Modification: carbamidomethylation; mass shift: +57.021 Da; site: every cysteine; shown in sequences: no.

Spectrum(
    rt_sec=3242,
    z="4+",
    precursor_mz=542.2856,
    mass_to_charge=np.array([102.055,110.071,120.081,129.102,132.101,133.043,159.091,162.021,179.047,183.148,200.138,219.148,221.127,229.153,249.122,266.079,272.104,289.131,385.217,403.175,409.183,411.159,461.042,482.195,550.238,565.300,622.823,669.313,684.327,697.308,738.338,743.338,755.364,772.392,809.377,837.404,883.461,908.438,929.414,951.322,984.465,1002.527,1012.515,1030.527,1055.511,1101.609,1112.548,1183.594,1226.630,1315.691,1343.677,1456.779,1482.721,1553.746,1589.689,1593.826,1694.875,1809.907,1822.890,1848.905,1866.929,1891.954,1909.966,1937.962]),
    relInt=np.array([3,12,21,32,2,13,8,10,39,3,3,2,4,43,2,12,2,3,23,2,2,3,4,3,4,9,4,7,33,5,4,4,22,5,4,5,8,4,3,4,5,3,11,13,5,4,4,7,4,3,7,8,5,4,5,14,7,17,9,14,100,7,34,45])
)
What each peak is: 132.10 y1 +I; 229.15 y2 +P; 385.22 b3 +RLD; 684.33 b6 +PSD; 755.36 b7 +A; 883.46 b8 +K; 1030.53 b9 +F; 565.30 b10²⁺ +V; 1343.68 b12 +DV; 1456.78 b13 +I; 1593.83 b14 +H; 1694.88 b15 +T; 1809.91 b16 +D; 1866.93 b17 +G; 1937.96 b18 +A; 738.34 b7-NH3; 1012.52 b9-H2O; 1848.91 b17-H2O; 1002.53 a9; 1315.69 a12; 1909.97 a18; 200.14 int AK; 411.16 int HTDG; 110.07 imm H; 120.08 imm F
Suggested sequence: RLDPSDAKFVDVIHTDGAPI - very high
Modifications: none
Formula: C96H152N26O31
Intensity explained: 65%
Cleavages seen: 14 of 19
From protein: Pancreatic triacylglycerol lipase (PNLIP, P16233)
Position in protein: 207-226
Neutral mass: 2165.113 Da
Probably co-isolated: CKNFFWKTFTSC, 3+, precursor 542.58. Ions: 179.05 y1; 266.08 y2; 289.13 b2; 403.18 b3; 550.24 b4; 697.31 b5; 743.34 y6; 929.41 y7

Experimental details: The study's record names Homo sapiens and Mus musculus. There was no protease digestion in this experiment. Spectra from Q Exactive.